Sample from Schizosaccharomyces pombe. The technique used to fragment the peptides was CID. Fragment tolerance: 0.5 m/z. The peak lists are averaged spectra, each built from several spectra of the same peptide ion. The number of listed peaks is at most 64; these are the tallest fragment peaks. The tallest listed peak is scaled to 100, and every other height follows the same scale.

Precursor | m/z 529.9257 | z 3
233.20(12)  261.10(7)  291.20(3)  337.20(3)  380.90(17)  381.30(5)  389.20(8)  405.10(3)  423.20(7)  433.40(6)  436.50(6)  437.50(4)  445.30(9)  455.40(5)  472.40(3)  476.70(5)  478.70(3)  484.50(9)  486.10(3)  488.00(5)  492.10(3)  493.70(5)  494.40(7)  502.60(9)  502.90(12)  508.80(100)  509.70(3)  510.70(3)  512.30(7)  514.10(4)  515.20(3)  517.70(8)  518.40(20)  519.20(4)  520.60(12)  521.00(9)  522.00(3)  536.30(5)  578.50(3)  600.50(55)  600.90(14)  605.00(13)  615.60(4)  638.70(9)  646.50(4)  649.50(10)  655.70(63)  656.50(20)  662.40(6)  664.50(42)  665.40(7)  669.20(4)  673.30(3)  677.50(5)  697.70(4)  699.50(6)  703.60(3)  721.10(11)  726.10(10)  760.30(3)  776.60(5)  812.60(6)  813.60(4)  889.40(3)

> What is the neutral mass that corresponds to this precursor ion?
1586.755 Da, i.e. (m/z − 1.00728) × 3.

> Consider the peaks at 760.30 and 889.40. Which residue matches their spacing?
Gap 129.10: glutamate (E), residue mass 129.04.

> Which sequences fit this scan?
{"M[Oxidation]LQFYESHLTFR": "very high"}

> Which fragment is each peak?
233.20 is a2, 261.10 is b2, 380.90 is y6²⁺, 389.20 is b3, 423.20 is y3, 445.30 is y7²⁺, 517.70 is b8-H2O²⁺ or y8-H2O²⁺, 600.50 is y9²⁺, 664.50 is y10²⁺, 673.30 is y5, 721.10 is y11²⁺, 760.30 is y6, 889.40 is y7